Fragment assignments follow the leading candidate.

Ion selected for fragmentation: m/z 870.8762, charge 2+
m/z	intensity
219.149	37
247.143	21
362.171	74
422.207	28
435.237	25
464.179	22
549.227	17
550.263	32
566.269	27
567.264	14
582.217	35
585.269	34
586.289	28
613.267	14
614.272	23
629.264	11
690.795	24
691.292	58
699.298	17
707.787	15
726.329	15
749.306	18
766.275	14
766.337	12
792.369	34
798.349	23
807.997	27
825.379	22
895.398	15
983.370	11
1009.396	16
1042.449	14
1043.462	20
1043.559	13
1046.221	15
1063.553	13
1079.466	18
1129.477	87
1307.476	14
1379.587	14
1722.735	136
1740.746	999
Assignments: 219.15 -> a2 | 247.14 -> b2 | 362.17 -> b3 | 435.24 -> y3 | 550.26 -> y4 | 699.30 -> b6 | 749.31 -> y6-NH3 | 766.34 -> y6 | 895.40 -> y7-H2O | 1042.45 -> y8 | 1129.48 -> y9 | 1379.59 -> y11 | 1740.75 -> precursor
Proposed sequence: FVDSYSEFTDDKC(+57.02)K
Posterior probability: 99%
Other possibilities: -
Mods: carbamidomethylation on C13 | Elemental formula: C76H109N17O28S | Error: +1.7 ppm | Explained intensity: 65% | Organism: Flavobacterium johnsoniae | Order taken from the database: F1-V2, S4-Y5, E7-F8, T9-D10, K12-K14

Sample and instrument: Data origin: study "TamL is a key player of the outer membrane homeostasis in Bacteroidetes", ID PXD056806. Source species: Flavobacterium johnsoniae. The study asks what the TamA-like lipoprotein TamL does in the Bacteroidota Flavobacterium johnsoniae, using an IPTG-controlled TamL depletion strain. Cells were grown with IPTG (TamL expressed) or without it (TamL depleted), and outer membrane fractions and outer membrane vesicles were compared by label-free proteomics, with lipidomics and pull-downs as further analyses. Protein cleavage by trypsin. Which instrument? timsTOF Pro.